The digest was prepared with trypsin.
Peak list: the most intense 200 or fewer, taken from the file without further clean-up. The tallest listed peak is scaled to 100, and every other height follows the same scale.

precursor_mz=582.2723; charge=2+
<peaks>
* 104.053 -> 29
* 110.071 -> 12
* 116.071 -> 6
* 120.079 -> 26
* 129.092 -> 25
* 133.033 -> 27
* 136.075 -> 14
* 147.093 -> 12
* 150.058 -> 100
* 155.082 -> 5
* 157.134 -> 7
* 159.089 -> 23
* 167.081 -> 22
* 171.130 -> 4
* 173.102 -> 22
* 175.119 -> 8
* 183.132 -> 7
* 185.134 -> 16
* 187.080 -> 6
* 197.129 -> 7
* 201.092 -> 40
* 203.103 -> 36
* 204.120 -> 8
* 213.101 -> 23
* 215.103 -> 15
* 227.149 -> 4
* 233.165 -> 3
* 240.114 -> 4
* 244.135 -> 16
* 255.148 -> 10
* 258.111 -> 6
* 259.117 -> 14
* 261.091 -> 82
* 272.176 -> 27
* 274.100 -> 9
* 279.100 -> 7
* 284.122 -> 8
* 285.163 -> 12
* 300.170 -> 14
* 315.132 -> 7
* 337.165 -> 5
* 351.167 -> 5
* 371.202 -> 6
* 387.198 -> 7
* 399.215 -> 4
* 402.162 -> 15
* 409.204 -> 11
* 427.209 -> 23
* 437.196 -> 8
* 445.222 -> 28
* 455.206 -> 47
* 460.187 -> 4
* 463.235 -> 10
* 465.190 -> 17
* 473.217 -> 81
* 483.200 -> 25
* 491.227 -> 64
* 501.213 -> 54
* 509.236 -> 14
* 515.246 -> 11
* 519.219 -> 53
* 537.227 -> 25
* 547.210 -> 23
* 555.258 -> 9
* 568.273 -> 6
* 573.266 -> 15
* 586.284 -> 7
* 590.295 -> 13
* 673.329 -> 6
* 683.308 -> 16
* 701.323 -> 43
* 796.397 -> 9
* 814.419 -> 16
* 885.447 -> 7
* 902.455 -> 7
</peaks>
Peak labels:
- 150.058: y1
- 279.100: y2
- 300.170: b2
- 387.198: b3
- 573.266: b5
- 701.323: b6
- 885.447: b8
- 261.091: y2-H2O
- 555.258: b5-H2O
- 683.308: b6-H2O
- 796.397: b7-H2O
- 272.176: a2
- 673.329: a6
- 315.132: int(GEQ)
- 402.162: int(SGEQ)
- 104.053: immonium M
- 159.089: immonium W
First choice: WLSGEQLAEM
Reliability: 99%
Lower-ranked matches: none in contention
Mods: none
Molecular formula: C51H78N12O17S
Theoretical neutral mass: 1162.5329 Da
Mass error: -2.4 ppm
Backbone bonds with an ion: 6 of 9
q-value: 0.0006
Measured neutral mass: 1162.530 Da
Residues whose order the peaks leave open: W1-L2, G4-E5, L7-A8